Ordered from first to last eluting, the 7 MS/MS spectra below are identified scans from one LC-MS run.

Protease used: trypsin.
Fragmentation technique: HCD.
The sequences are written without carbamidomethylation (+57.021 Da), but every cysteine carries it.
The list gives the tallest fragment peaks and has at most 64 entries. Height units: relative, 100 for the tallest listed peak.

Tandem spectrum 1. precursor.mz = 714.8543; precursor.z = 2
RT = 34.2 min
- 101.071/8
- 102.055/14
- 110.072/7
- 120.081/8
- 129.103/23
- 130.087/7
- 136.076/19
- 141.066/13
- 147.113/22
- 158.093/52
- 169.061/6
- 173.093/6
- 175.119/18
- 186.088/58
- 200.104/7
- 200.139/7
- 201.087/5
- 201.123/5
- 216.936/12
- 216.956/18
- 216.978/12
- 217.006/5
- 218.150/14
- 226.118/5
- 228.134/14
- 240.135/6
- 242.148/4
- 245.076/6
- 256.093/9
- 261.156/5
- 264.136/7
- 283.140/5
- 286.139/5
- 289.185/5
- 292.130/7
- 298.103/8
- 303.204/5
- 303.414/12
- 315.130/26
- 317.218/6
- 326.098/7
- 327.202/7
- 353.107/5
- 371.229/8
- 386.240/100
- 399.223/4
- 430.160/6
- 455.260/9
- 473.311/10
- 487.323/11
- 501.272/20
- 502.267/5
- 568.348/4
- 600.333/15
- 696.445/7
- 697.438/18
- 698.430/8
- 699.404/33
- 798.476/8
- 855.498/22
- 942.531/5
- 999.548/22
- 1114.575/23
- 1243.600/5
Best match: NAEDGSGVVVDPAAK
Assignment confidence: secure
Ions assigned: 102.055 is E immonium, 129.103 is y1-H2O, 130.087 is y1-NH3, 147.113 is y1, 158.093 is a2, 169.061 is b2-NH3, 173.093 is int(AE-CO), 186.088 is b2, 200.139 is y2-H2O, 201.087 is int(AE), 201.123 is y2-NH3, 218.150 is y2, 240.135 is int(PAA), 245.076 is int(ED), 289.185 is y3, 298.103 is b3-NH3, 315.130 is b3, 386.240 is y4, 430.160 is b4, 501.272 is y5, 600.333 is y6, 699.404 is y7, 798.476 is y8, 855.498 is y9, 942.531 is y10, 999.548 is y11, 1114.575 is y12, 1243.600 is y13

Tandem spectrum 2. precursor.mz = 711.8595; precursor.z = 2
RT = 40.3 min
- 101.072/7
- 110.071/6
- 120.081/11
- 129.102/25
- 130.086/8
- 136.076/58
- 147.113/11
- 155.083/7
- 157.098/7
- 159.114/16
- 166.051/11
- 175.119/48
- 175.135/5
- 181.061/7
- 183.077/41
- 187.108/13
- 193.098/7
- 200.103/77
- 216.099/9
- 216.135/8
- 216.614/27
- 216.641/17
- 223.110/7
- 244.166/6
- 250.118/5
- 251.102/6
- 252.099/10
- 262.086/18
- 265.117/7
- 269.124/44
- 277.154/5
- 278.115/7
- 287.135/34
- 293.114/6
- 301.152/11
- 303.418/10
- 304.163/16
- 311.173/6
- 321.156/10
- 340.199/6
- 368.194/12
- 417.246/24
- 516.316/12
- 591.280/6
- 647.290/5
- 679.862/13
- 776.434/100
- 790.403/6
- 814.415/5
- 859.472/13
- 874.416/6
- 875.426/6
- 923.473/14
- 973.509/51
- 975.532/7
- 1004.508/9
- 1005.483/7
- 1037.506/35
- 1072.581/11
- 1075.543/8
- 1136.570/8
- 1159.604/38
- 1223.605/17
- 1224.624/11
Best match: AQSVNM[+15.9949]PYVIER
Assignment confidence: secure
Ions assigned: 101.072 is Q immonium, 136.076 is Y immonium, 159.114 is int(SV-CO), 175.119 is y1, 183.077 is b2-NH3, 187.108 is int(SV), 200.103 is b2, 216.099 is int(QS), 262.086 is int(NM[+15.9949]), 269.124 is b3-H2O, 287.135 is b3, 301.152 is int(SVN), 304.163 is y2, 368.194 is b4-H2O, 417.246 is y3, 516.316 is y4, 647.290 is b6, 679.862 is prec-CH4SO++, 776.434 is y6, 859.472 is y7-CH4SO, 923.473 is y7, 973.509 is y8-CH4SO, 1037.506 is y8, 1072.581 is y9-CH4SO, 1136.570 is y9, 1223.605 is y10

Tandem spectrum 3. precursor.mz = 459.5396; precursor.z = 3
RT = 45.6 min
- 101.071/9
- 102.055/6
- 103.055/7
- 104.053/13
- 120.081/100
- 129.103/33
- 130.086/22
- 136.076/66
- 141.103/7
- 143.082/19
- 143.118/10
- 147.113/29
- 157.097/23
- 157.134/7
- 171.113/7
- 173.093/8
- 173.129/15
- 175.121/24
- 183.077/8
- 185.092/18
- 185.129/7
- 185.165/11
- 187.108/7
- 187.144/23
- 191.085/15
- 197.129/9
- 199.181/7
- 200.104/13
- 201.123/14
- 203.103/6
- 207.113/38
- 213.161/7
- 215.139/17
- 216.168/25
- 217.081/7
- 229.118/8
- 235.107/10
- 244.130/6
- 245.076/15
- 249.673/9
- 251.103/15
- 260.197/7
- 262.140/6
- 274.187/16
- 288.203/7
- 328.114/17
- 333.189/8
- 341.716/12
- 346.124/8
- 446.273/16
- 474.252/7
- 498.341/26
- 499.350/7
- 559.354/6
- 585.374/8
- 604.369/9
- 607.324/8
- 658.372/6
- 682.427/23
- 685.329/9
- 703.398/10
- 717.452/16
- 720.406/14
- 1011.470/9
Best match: FSMDYDKDIDK
Assignment confidence: probable
Ions assigned: 104.053 is M immonium, 120.081 is F immonium, 129.103 is y1-H2O, 130.086 is y1-NH3, 136.076 is Y immonium, 147.113 is y1, 207.113 is a2, 235.107 is b2, 244.130 is y2-H2O, 262.140 is y2, 1011.470 is y8

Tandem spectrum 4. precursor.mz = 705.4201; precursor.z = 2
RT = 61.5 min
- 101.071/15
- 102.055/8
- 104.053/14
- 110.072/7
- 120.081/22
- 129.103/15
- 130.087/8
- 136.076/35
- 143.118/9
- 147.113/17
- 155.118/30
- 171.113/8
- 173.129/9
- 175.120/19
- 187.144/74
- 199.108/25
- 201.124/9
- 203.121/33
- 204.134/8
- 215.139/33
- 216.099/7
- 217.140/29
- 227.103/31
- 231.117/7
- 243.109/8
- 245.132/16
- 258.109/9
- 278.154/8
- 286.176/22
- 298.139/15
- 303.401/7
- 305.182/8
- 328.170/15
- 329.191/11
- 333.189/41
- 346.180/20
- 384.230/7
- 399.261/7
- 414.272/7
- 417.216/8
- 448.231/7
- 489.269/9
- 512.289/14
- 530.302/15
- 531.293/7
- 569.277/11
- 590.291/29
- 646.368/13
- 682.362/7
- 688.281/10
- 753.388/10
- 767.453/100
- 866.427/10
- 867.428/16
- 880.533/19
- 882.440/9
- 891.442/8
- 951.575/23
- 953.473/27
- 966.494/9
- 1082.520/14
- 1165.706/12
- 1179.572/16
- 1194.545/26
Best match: MITLAIPVNKPGR
Assignment confidence: secure
Ions assigned: 104.053 is M immonium, 175.120 is y1, 217.140 is a2, 245.132 is b2, 286.176 is int(TLA), 328.170 is b3-H2O, 329.191 is y3, 346.180 is b3, 384.230 is y7++, 399.261 is int(ITLA), 512.289 is b5-H2O, 530.302 is b5, 767.453 is y7, 880.533 is y8, 951.575 is y9, 1165.706 is y11

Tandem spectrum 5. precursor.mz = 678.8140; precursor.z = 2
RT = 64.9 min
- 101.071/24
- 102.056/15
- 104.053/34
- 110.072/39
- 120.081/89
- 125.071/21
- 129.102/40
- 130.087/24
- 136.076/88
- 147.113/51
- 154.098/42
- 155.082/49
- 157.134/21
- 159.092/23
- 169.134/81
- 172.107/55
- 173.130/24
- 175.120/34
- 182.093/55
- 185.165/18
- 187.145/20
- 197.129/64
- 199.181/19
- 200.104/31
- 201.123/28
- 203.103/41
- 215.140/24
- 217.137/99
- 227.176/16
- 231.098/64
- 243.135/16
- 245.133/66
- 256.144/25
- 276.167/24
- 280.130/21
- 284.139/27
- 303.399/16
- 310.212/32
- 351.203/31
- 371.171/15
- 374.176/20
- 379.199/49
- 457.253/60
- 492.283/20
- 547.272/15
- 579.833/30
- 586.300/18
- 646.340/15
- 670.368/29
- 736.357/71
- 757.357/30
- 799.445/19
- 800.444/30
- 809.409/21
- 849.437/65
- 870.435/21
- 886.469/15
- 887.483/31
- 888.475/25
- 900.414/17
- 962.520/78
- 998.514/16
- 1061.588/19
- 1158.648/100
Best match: TEMWYVVDADK
Assignment confidence: secure
Ions assigned: 102.056 is E immonium, 104.053 is M immonium, 129.102 is y1-H2O, 130.087 is y1-NH3, 136.076 is Y immonium, 147.113 is y1, 159.092 is W immonium, 203.103 is a2, 231.098 is b2, 547.272 is y5, 646.340 is y6, 809.409 is y7

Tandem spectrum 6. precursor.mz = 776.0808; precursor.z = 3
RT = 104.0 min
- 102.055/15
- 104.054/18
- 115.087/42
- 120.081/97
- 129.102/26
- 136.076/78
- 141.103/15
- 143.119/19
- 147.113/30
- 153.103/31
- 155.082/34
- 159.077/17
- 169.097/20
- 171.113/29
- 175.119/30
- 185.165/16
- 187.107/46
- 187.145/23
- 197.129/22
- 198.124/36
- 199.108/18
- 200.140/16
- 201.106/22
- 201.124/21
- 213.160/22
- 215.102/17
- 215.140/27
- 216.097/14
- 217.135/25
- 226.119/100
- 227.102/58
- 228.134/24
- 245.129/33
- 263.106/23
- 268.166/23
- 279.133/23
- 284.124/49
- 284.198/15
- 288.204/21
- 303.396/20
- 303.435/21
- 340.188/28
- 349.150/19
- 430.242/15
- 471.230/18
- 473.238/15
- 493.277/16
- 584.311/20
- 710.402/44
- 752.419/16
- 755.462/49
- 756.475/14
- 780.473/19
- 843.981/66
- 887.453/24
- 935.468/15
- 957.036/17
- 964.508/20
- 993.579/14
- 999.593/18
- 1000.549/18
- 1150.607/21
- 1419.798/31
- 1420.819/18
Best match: GEPMPQPGIPESLNVLLHELR
Assignment confidence: probable
Ions assigned: 102.055 is E immonium, 104.054 is M immonium, 159.077 is a2, 175.119 is y1, 284.124 is b3, 288.204 is y2, 710.402 is y12++, 780.473 is y6, 843.981 is y15++, 993.579 is y8, 1419.798 is y12

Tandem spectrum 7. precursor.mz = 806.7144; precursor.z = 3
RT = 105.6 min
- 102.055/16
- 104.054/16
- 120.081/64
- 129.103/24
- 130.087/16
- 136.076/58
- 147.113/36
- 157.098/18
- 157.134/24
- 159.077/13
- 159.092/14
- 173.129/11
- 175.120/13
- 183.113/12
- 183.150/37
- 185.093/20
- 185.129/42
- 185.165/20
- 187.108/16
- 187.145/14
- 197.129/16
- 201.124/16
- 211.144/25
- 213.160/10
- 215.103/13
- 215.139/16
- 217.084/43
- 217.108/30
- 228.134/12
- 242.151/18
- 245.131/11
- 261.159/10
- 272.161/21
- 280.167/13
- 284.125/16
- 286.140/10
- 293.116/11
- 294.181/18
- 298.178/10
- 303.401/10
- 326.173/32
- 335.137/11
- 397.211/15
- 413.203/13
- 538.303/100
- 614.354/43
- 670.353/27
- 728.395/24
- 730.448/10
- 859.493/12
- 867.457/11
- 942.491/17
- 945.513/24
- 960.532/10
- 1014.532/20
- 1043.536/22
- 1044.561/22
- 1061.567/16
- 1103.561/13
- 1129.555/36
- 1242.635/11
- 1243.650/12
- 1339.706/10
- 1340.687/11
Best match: YGNLFDMYEEITDVNPGELAK
Assignment confidence: probable
Ions assigned: 102.055 is E immonium, 104.054 is M immonium, 120.081 is F immonium, 129.103 is y1-H2O, 130.087 is y1-NH3, 136.076 is Y immonium, 147.113 is y1, 201.124 is y2-NH3, 284.125 is int(PGE), 335.137 is b3, 397.211 is int(PGEL), 614.354 is y6, 728.395 is y7, 942.491 is y9, 1043.536 is y10